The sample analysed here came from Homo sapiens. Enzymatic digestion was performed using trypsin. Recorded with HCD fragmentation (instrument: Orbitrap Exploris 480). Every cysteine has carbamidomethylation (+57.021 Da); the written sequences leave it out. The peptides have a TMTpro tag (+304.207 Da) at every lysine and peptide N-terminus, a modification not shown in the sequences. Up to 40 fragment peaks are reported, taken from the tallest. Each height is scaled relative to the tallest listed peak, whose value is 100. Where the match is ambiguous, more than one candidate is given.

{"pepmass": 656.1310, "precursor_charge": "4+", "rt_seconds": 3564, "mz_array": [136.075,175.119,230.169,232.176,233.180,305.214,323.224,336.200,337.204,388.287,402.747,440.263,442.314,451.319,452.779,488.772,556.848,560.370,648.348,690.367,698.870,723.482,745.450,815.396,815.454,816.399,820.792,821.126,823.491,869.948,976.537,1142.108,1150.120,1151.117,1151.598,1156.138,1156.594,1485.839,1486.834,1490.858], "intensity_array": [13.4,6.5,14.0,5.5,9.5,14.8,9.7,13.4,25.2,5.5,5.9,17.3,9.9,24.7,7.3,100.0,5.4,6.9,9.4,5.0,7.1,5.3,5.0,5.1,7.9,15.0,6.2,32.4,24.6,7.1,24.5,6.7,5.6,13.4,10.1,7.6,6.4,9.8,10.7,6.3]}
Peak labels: 451.319 [y1], 442.314 [y2²⁺], 556.848 [y4²⁺], 745.450 [y7²⁺], 823.491 [y9²⁺], 402.747 [b4²⁺], 976.537 [b6], 488.772 [b6²⁺], 648.348 [b9²⁺], 698.870 [b10²⁺], 869.948 [b13²⁺], 136.075 [imm(Y)], 305.214 [intact tag]
Suggested sequence: LRTEGDGVYTLNDKK (99%)
PTMs: only the fixed ones
Elemental formula: C97[13C]21H196N24[15N]6O35
Monoisotopic mass: 2620.5006 Da
Precursor error: -2.2 ppm
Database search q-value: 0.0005
Observed mass: 2620.495 Da
Residues the ladder does not order: L1-E4, G5-D6, G7-V8, N12-D13